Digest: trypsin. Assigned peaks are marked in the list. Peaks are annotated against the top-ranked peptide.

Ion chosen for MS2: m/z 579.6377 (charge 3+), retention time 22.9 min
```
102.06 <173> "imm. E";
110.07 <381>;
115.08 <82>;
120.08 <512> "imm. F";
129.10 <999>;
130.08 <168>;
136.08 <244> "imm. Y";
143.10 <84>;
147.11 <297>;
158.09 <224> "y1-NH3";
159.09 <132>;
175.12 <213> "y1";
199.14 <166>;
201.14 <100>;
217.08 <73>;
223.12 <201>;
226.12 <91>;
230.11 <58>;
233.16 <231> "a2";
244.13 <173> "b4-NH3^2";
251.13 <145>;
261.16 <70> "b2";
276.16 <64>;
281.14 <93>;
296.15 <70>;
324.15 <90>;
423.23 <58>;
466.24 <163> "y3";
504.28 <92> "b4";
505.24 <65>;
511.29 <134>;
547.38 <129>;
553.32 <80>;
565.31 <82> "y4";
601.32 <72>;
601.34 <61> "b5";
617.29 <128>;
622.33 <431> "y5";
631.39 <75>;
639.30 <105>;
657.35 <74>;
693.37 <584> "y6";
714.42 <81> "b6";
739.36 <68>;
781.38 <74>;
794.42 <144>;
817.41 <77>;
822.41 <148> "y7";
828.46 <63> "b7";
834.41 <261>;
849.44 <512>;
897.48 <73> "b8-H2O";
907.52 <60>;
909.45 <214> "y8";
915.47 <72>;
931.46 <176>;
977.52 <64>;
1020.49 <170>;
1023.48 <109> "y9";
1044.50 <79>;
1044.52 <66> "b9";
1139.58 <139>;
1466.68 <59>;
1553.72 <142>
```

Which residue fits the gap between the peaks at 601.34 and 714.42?
The step is 113.08; leucine or isoleucine (L/I) has residue mass 113.08 and matches it.

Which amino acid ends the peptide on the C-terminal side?
Arginine (R)

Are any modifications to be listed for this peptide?
No modification to report.

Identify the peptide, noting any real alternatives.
{"FIKDPLNSEAGVQYR": "99%"}

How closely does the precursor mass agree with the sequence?
The error is +1.1 ppm, given a calculated m/z of 579.6371.

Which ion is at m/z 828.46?
The ion b7 accounts for m/z 828.46: the first 7 residues (FIKDPLN), charge 1+.

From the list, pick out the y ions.
y1, y3, y4, y5, y6, y7, y8 and y9.

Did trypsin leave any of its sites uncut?
It contains 1, located after K3.